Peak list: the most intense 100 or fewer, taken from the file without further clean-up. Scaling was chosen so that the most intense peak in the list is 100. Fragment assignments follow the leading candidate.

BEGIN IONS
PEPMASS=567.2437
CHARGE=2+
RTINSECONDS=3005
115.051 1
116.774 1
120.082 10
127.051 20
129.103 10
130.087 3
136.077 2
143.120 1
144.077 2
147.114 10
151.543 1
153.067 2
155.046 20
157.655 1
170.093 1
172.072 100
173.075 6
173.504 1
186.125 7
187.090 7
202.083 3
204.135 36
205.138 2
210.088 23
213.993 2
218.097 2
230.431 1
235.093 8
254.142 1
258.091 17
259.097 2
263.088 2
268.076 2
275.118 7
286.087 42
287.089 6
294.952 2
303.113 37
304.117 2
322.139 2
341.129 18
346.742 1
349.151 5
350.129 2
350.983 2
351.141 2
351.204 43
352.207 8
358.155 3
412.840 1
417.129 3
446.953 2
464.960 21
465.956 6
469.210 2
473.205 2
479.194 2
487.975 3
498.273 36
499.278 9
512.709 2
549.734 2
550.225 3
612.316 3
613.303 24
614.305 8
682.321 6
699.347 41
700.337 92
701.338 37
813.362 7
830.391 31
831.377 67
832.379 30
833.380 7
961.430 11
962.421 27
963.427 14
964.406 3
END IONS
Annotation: 147.114 y1; 204.135 y2; 351.204 y3; 498.273 y4; 613.303 y5; 700.337 y6; 831.377 y7; 962.421 y8; 172.072 b2; 303.113 b3; 129.103 y1-H2O; 130.087 y1-NH3; 186.125 y2-H2O; 682.321 y6-H2O; 813.362 y7-H2O; 155.046 b2-NH3; 286.087 b3-NH3; 417.129 b4-NH3; 144.077 a2; 275.118 a3; 235.093 internal MM-CO; 263.088 internal MM; 120.082 imm F; 173.075 b2+i; 205.138 y2+i; 287.089 b3-NH3+i; 304.117 b3+i; 352.207 y3+i; 499.278 y4+i; 614.305 y5+i; 701.338 y6+i; 832.379 y7+i; 833.380 y7+2i; 963.427 y8+i
Call: GNMMSN[+0.9840]FFGK
Conf.: firm
Modified residues: deamidation on N6; Calculated mass: 1132.4682 Da; From protein: DNA polymerase delta subunit 3 (POLD3, Q15054)

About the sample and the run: Origin (species): Homo sapiens. Proteins were cut into peptides with trypsin. For these spectra the fragmentation method was HCD.